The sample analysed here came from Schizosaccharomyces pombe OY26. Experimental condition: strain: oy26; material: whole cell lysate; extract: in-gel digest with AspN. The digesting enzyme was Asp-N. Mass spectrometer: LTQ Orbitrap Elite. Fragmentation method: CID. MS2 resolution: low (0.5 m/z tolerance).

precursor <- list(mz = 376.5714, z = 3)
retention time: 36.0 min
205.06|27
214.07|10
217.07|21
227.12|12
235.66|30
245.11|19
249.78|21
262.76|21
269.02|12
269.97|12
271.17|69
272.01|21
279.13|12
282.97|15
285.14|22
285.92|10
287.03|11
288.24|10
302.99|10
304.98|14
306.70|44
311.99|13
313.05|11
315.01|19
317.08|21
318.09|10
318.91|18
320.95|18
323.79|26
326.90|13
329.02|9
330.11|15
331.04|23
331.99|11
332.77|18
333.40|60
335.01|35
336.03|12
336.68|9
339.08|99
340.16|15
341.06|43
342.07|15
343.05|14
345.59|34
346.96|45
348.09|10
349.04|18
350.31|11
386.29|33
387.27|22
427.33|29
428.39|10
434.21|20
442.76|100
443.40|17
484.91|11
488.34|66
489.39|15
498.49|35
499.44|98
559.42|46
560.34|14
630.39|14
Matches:
  RAKAAAATVRL (0.99)
Modified residues: none; Chemical formula: C48H90N18O13; Monoisotopic mass: 1126.6935 Da; Precursor error: -1.0 ppm; Matched intensity: 15%; Bonds covered: 5 of 10; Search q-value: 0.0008; Protein match: Large ribosomal subunit protein eL8 (rpl8, O13672); Location: 249-259; Cleavage: one end was not made by the enzyme
Identified fragments:
| m/z | ion |
|---|---|
| 488.34 | y4 |
| 559.42 | y5 |
| 427.33 | b4 |
| 249.78 | b5^2 |
| 320.95 | b7^2 |
| 489.39 | y4 iso1 |
| 560.34 | y5 iso1 |
| 630.39 | y6 |
| 428.39 | b4 iso1 |
| 288.24 | y2 |